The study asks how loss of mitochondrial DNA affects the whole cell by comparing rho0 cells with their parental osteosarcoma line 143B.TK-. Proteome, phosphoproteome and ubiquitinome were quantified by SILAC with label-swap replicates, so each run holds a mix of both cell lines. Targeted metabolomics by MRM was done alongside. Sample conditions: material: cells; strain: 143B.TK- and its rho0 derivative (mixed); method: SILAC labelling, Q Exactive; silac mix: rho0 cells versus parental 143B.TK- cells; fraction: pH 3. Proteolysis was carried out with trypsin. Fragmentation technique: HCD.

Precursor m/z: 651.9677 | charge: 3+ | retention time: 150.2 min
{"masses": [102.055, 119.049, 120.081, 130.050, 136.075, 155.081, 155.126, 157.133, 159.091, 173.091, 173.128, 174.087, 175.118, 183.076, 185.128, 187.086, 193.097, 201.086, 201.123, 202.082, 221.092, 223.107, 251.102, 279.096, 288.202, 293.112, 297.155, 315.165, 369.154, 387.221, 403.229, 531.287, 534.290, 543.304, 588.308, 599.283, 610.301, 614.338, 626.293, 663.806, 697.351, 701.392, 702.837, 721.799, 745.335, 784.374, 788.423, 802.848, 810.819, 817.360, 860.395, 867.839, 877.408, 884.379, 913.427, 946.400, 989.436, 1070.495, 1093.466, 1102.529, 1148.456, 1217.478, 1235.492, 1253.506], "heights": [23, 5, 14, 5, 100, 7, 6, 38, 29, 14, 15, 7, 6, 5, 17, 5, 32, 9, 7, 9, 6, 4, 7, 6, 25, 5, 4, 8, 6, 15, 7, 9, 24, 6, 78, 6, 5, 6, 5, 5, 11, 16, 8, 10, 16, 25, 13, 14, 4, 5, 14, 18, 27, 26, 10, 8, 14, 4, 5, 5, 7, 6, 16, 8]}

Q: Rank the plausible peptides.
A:
1. EAWYREESDSLGQDLR (99%)

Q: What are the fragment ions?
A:
- a1, 102.06
- imm(Y), 136.08
- imm(W), 159.09
- a2, 173.09
- int SL-CO, 173.13
- y1, 175.12
- b2-H2O, 183.08
- b2, 201.09
- int SL, 201.12
- y2, 288.20
- b3-H2O, 369.15
- y3, 403.23
- y4, 531.29
- y5, 588.31
- y6, 701.39
- y12^2, 702.84
- y13^2, 784.37
- y7, 788.42
- b6-H2O, 817.36
- y14^2, 877.41
- b7-H2O, 946.40
- b9-H2O, 1148.46
- b10-H2O, 1235.49
- b10, 1253.51

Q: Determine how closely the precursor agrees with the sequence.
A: Error -2.6 ppm vs. calculated m/z 651.9694.

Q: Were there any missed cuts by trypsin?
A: Yes: after R5 (1 in all).

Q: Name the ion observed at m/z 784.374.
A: Peak at m/z 784.374, assigned y13^2: the last 13 residues (YREESDSLGQDLR), charge 2+.